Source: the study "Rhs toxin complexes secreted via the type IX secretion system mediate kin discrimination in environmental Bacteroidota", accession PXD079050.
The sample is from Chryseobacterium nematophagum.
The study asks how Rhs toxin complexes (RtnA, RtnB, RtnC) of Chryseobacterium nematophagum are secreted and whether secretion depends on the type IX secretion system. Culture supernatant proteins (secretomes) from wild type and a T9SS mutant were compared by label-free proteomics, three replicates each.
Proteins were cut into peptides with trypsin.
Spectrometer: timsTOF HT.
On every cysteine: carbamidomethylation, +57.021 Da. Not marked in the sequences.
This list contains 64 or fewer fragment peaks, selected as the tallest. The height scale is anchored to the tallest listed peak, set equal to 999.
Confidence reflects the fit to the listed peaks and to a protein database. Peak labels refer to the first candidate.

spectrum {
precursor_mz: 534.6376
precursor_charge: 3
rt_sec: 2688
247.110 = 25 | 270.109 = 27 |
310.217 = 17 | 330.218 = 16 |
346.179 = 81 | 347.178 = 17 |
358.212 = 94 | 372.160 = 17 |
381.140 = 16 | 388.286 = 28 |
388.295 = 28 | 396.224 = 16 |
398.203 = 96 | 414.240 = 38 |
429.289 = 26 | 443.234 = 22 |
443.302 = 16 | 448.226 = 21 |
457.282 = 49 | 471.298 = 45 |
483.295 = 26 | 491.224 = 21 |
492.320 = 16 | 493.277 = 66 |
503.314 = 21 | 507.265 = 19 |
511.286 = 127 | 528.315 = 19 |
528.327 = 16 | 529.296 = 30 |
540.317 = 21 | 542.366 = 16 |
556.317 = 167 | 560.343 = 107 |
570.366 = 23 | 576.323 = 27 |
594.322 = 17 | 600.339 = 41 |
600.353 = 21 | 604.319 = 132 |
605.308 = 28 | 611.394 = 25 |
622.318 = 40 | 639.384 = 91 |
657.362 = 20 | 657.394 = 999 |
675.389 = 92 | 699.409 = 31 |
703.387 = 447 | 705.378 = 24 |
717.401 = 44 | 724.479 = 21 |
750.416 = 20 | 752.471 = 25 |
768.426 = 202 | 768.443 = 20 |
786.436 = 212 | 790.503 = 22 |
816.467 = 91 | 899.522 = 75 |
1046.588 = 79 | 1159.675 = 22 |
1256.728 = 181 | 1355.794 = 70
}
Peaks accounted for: 247.110 = b2 | 270.109 = internal PGD | 346.179 = b3 | 358.212 = internal PLF | 388.295 = y3 | 398.203 = internal PGDK | 443.234 = b4 | 457.282 = internal VPLF | 471.298 = internal PLFI | 492.320 = b5-CH4SO | 503.314 = y4 | 511.286 = internal PGDKI | 556.317 = b5 | 560.343 = y5 | 600.339 = internal PLFIE | 639.384 = y6-H2O | 657.394 = y6 | 675.389 = a6 | 703.387 = b6 | 752.471 = b7-CH4SO | 768.426 = y7-H2O | 786.436 = y7 | 816.467 = b7 | 899.522 = y8 | 1046.588 = y9 | 1159.675 = y10 | 1256.728 = y11 | 1355.794 = y12
Top hit: VM(ox)VPLFIEPGDKIK (prob. 0.99)
Modified residues: oxidation on M2 | Molecular formula: C75H124N16O20S | Calculated monoisotopic mass: 1600.8899 Da | Explained intensity: 78% | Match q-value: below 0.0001 | Neutral mass: 1600.891 Da